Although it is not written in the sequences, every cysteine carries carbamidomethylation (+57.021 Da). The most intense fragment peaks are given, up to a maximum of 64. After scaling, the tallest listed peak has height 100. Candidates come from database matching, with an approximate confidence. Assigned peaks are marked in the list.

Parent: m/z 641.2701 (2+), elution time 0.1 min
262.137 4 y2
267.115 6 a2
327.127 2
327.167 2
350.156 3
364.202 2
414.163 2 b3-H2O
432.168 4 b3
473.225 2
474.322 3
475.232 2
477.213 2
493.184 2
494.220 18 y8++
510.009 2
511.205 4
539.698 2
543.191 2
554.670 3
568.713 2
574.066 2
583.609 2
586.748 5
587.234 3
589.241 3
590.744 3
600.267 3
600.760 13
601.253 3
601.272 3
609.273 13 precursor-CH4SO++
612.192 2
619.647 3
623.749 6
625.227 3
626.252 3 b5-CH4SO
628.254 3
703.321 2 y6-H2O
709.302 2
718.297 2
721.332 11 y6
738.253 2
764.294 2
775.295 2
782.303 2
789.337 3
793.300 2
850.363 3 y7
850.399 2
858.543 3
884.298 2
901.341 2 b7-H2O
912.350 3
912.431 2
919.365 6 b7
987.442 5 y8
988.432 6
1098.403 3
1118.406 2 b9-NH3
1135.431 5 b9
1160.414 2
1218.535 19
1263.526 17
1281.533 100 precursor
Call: M[Oxidation]FHEETQTDK (almost certain)
Mods: oxidation on M1; Molecular formula: C53H80N14O21S; Mass error: -6.8 ppm; From protein: C-1-tetrahydrofolate synthase, cytoplasmic (MTHFD1, A4FUD0); Position in protein: 464-473; Order not shown by the fragments: M1-F2, E5-Q7

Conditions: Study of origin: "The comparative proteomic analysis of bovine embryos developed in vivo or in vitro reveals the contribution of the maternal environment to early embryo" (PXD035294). Organism of origin: Bos taurus. Digested with trypsin. Data were collected on timsTOF.